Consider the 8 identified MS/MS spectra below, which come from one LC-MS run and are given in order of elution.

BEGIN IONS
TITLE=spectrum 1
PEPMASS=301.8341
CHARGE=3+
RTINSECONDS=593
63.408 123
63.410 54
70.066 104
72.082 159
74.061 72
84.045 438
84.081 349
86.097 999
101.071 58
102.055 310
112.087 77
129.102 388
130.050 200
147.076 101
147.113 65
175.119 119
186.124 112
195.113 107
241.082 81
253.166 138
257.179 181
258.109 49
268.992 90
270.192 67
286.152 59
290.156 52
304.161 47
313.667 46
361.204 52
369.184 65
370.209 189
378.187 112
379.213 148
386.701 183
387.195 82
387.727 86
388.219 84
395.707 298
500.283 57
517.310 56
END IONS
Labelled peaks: {"y1+": 147.076, "y6++": 395.707, "b2+": 270.192, "b4+": 500.283, "b6++": 379.213, "y1-NH3+": 130.050, "y2-H2O+": 258.109, "y6-H2O++": 386.701, "b2-NH3+": 253.166, "b6-H2O++": 370.209, "RE internal": 286.152, "T immonium": 74.061, "E-H2O immonium": 84.045, "K-NH3 immonium": 84.081, "L/I immonium": 86.097, "Q immonium": 101.071, "E immonium": 102.055, "R-NH3 immonium": 112.087}
Peptide call: LRETKEQ (98%)
Monoisotopic mass: 902.4821 Da; Precursor error: -1.8 ppm; Intensity explained: 63%; Cleavages seen: 4 of 6

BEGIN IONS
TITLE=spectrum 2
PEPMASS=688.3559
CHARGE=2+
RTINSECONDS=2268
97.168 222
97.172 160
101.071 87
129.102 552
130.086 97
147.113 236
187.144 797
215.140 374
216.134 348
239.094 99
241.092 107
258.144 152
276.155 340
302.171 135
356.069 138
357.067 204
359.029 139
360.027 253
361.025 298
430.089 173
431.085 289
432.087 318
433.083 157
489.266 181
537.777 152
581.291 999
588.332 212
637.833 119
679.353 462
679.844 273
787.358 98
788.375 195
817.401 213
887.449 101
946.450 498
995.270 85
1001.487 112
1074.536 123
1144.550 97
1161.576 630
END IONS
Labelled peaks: {"y1+": 147.113, "y2+": 276.155, "y4+": 489.266, "y5+": 588.332, "y7+": 817.401, "y8+": 946.450, "y9+": 1074.536, "y9++": 537.777, "y10+": 1161.576, "y10++": 581.291, "y11++": 637.833, "b2+": 215.140, "b3+": 302.171, "b7+": 788.375, "b8+": 887.449, "b9+": 1001.487, "y1-H2O+": 129.102, "y1-NH3+": 130.086, "y2-H2O+": 258.144, "y10-NH3+": 1144.550, "a2+": 187.144, "p-H2O++": 679.353, "p-NH3++": 679.844, "SK internal": 216.134}
Peptide call: TLSKENDVNVEK (99%)
Monoisotopic mass: 1374.6991 Da; Precursor error: -1.3 ppm; Intensity explained: 72%; Cleavages seen: 10 of 11; Protein: Golgin-245 (Golgin245, Q9W1R3); Residues: 553-564

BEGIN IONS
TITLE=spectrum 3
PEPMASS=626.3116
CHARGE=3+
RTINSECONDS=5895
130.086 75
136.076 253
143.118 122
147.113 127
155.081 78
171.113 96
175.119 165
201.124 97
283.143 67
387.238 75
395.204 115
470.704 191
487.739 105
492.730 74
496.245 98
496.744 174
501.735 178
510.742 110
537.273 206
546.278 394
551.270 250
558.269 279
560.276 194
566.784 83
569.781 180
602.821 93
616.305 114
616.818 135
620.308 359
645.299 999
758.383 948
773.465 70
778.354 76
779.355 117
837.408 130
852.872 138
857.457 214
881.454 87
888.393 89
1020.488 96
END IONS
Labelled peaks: {"y1+": 175.119, "y3+": 395.204, "y4+": 558.269, "y5+": 645.299, "y6+": 758.383, "y7+": 857.457, "b5+": 616.305, "b9++": 510.742, "b10++": 560.276, "b11++": 616.818, "b9-H2O++": 501.735, "b10-H2O++": 551.270, "p-H2O+++": 620.308, "PG internal": 155.081, "LS internal": 201.124, "Y immonium": 136.076}
Peptide call: ESDRKPGSYVLSYYGR (90%)
Monoisotopic mass: 1875.9115 Da; Precursor error: +0.8 ppm; Intensity explained: 60%; Cleavages seen: 7 of 15; Protein: GH13542p (vap, Q8IR23); Residues: 111-126

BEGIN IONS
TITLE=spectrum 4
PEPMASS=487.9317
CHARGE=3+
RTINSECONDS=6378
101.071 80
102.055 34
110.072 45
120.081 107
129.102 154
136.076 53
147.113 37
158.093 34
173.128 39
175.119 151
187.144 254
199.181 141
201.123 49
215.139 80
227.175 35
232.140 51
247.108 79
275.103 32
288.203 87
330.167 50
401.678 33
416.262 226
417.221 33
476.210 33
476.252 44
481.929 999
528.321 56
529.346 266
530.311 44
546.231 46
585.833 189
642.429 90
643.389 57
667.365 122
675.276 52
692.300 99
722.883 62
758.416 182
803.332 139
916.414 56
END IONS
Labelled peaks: {"y1+": 175.119, "y2+": 288.203, "y3+": 416.262, "y4+": 529.346, "y5+": 642.429, "y8++": 528.321, "y9++": 585.833, "y10++": 667.365, "b5+": 692.300, "y1-NH3+": 158.093, "b2-NH3+": 275.103, "b4-NH3+": 546.231, "b5-NH3+": 675.276, "b6-NH3+": 803.332, "b6-H2O++": 401.678, "b7-NH3+": 916.414, "a1+": 101.071, "p-H2O+++": 481.929, "LL-CO internal": 199.181, "LL internal": 227.175, "E immonium": 102.055, "Y immonium": 136.076}
Peptide call: QYDREQLLQLR (99%)
Monoisotopic mass: 1460.7736 Da; Precursor error: -0.2 ppm; Intensity explained: 68%; Cleavages seen: 9 of 10; Protein: Eukaryotic translation initiation factor 4G1, isoform B (eIF4G1, A8DZ29); Residues: 873-883

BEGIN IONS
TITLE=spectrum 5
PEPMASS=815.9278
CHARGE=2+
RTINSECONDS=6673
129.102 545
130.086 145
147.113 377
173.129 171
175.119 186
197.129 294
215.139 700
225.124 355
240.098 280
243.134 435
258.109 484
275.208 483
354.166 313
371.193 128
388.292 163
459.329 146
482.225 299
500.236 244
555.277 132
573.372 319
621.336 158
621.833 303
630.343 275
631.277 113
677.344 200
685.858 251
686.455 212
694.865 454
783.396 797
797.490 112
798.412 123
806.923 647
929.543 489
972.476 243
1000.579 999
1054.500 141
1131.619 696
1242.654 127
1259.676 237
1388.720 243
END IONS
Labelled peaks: {"y1+": 147.113, "y2+": 275.208, "y3+": 388.292, "y4+": 459.329, "y5+": 573.372, "y6+": 686.455, "y8+": 929.543, "y9+": 1000.579, "y10+": 1131.619, "y11+": 1259.676, "y11++": 630.343, "y12+": 1388.720, "y12++": 694.865, "b2+": 243.134, "b4+": 500.236, "b5+": 631.277, "y1-H2O+": 129.102, "y1-NH3+": 130.086, "y7-NH3+": 797.490, "y11-NH3+": 1242.654, "y11-H2O++": 621.336, "y11-NH3++": 621.833, "y12-H2O++": 685.858, "b2-H2O+": 225.124, "b3-H2O+": 354.166, "b4-H2O+": 482.225, "a2+": 215.139, "p-H2O++": 806.923, "EQ-H2O internal": 240.098, "EQ internal": 258.109, "IEQ internal": 371.193}
Peptide call: EIEQMADQINAIKK (99%)
Monoisotopic mass: 1629.8396 Da; Precursor error: +0.9 ppm; Intensity explained: 82%; Cleavages seen: 11 of 13

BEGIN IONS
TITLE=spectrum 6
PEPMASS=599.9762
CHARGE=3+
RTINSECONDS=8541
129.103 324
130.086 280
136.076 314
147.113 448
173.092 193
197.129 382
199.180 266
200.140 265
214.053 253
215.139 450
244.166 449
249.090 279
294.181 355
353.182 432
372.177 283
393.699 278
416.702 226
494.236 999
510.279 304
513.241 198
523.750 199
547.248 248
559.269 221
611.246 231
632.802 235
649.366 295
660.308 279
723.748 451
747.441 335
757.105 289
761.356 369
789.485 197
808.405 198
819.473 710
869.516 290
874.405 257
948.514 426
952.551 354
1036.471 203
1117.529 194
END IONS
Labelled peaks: {"y1+": 147.113, "y2+": 294.181, "y3++": 197.129, "y5+": 649.366, "y7+": 819.473, "y8+": 948.514, "y9++": 510.279, "b4+": 494.236, "b10+": 1036.471, "y1-H2O+": 129.103, "y1-NH3+": 130.086, "b6-H2O+": 660.308, "b7-H2O+": 761.356, "b8-H2O++": 416.702, "TA internal": 173.092}
Peptide call: HQDLPSTAEGLQQVFK (99%)
Monoisotopic mass: 1796.9057 Da; Precursor error: +0.6 ppm; Intensity explained: 45%; Cleavages seen: 9 of 15; Protein: Short stop, isoform H (shot, A1Z9J3); Residues: 1170-1185

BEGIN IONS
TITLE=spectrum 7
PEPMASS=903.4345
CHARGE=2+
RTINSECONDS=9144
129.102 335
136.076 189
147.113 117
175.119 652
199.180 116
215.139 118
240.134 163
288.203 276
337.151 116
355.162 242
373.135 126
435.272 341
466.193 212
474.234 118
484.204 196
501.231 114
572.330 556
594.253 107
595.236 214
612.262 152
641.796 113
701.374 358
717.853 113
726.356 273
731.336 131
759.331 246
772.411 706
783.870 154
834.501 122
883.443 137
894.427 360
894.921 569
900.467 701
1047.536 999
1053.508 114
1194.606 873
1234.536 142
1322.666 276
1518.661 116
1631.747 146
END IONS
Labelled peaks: {"y1+": 175.119, "y2+": 288.203, "y3+": 435.272, "y4+": 572.330, "y5+": 701.374, "y6+": 772.411, "y7+": 900.467, "y8+": 1047.536, "y9+": 1194.606, "y10+": 1322.666, "y11++": 726.356, "y12++": 783.870, "b2+": 240.134, "b3+": 355.162, "b4+": 484.204, "b5+": 612.262, "b6+": 759.331, "b10+": 1234.536, "b12+": 1518.661, "b13+": 1631.747, "y7-NH3+": 883.443, "b3-H2O+": 337.151, "b4-H2O+": 466.193, "b5-H2O+": 594.253, "b5-NH3+": 595.236, "a6+": 731.336, "p-H2O++": 894.427, "p-NH3++": 894.921, "DEQ internal": 373.135, "KDEQ internal": 501.231}
Peptide call: [-17.0265]-QKDEQFFQAEHFLR (99%)
Monoisotopic mass: 1804.8533 Da; Precursor error: +0.6 ppm; Intensity explained: 87%; Cleavages seen: 12 of 13; Protein: Karst, isoform E (kst, A8JNJ6); Residues: 2995-3008

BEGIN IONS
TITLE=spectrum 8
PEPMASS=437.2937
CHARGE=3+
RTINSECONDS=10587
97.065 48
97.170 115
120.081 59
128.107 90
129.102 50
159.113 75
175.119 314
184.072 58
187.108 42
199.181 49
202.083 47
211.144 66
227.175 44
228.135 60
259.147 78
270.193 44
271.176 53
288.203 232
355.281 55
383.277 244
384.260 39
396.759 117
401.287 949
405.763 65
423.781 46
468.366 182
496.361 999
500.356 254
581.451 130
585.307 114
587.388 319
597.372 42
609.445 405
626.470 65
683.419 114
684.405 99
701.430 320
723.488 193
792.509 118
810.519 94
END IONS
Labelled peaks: {"y1+": 175.119, "y2+": 288.203, "y3+": 401.287, "y4+": 500.356, "y5+": 587.388, "y6+": 701.430, "b2+": 270.193, "b3+": 383.277, "b4+": 496.361, "b5+": 609.445, "b6+": 723.488, "b7+": 810.519, "b7++": 405.763, "y2-NH3+": 271.176, "y3-NH3+": 384.260, "y6-H2O+": 683.419, "y6-NH3+": 684.405, "b7-H2O+": 792.509, "b7-H2O++": 396.759, "a3+": 355.281, "a4+": 468.366, "a5+": 581.451, "SV-CO internal": 159.113, "NS-H2O internal": 184.072, "SV internal": 187.108, "LL-CO internal": 199.181, "NS internal": 202.083, "LL internal": 227.175, "LN internal": 228.135}
Peptide call: RLLLLNSVLLR (99%)
Monoisotopic mass: 1308.8605 Da; Precursor error: -1.0 ppm; Intensity explained: 88%; Cleavages seen: 9 of 10; Protein: Pre-mRNA-splicing factor syf1 homolog (fand, A1Z9G2); Residues: 340-350

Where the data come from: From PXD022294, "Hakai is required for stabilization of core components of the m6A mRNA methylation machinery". Sample species: Drosophila melanogaster. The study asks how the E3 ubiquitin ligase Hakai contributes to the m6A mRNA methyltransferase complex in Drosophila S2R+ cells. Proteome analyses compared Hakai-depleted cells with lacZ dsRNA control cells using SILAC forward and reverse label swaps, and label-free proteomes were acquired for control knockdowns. The sample: strain: S2R+; material: cells; genotype: control knockdown (lacZ dsRNA). Enzyme: trypsin. Instrument: Q Exactive Plus; fragmentation: HCD.